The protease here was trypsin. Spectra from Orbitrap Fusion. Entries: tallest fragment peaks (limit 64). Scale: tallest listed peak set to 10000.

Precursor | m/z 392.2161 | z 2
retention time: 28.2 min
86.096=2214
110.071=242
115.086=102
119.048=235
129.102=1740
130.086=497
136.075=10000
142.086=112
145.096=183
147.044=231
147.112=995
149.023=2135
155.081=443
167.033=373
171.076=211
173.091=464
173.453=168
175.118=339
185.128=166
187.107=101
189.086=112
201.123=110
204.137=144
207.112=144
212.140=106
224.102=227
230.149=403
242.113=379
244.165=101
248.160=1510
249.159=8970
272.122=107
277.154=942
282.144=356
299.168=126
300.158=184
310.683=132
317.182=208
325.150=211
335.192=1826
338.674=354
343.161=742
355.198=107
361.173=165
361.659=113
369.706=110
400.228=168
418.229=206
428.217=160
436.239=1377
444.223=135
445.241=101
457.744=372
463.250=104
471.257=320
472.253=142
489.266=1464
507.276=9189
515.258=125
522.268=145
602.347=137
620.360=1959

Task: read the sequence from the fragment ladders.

The precursor is at m/z 392.2161, its charge is 2+, and its neutral mass is 782.418 Da.

From a start of water plus a proton (19.018), the y ions read from the C-terminal end:
y1 147.112: +128.094 = K
y2 248.160: +101.048 = T
y3 335.192: +87.032 = S
y4 436.239: +101.047 = T
y5 507.276: +71.037 = A
y6 620.360: +113.084 = L/I
From the last y ion up to MH+: 163.06 = Y

So the match is YIATSTK, and its mass works out to 782.417 Da. The steps do not tell L from I, so the letters chosen there are not shown by the ladders.

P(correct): 0.99
Peak annotations: immonium Y = 136.075, y5 = 507.276, a2 = 249.159, immonium L/I = 86.096, y6 = 620.360, y3 = 335.192, y1-H2O = 129.102, y2 = 248.160, y5-H2O = 489.266, y4 = 436.239, y1 = 147.112, b2 = 277.154, y1-NH3 = 130.086, internal AT = 173.091, internal AT-H2O = 155.081, y2-H2O = 230.149, internal TS-H2O = 171.076, y3-H2O = 317.182, y4-H2O = 418.229, internal AT-CO = 145.096, internal IA = 185.128, internal ATST = 361.173, y6-H2O = 602.347, y6++ = 310.683, internal TS = 189.086